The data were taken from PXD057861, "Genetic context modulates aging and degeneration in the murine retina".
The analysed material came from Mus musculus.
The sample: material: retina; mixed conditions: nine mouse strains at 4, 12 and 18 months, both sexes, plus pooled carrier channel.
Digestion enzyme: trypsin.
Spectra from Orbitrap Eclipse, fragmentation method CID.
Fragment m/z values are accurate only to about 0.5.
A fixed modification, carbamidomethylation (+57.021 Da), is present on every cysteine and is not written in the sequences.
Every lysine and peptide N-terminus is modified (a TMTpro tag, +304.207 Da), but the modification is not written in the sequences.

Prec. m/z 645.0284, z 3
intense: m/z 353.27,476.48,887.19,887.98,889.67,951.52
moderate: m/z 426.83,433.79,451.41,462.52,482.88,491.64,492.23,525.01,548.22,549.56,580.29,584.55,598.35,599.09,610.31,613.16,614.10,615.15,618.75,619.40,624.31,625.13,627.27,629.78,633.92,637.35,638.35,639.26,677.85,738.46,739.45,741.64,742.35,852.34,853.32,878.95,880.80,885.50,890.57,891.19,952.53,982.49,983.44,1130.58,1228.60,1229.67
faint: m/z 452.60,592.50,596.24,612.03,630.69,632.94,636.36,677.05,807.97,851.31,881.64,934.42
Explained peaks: 451.41 y1 +K, 580.29 y2 +E, 637.35 y3 +G, 738.46 y4 +T, 885.50 y5 +F, 982.49 y6 +P, 491.64 y6++, 1228.60 y8 +FV, 353.27 b3++ +RED, 852.34 b4 +F, 426.83 b4++, 951.52 b5 +V, 476.48 b5++, 525.01 b6++ +P, 598.35 b7++ +F, 742.35 b10++ +TGE, 619.40 y3-H2O, 452.60 y1 isotope, 638.35 y3 isotope, 739.45 y4 isotope, 853.32 b4 isotope, 952.53 b5 isotope, 983.44 y6 isotope, 1229.67 y8 isotope
Candidate peptides: {"REDFVPFTGEK": "firm, 99%"}
PTMs: only the fixed ones; Calculated monoisotopic mass: 1932.0602 Da; Precursor mass error: +1.6 ppm; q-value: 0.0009; Protein match: Tropomodulin-2 (Tmod2, Q9JKK7); Protein positions: 83-93; Taxon: Mus musculus; Precursor neutral mass: 1932.063 Da; Peptide ends: one end was not made by the enzyme; Order not fixed by the main ion series: R1-D3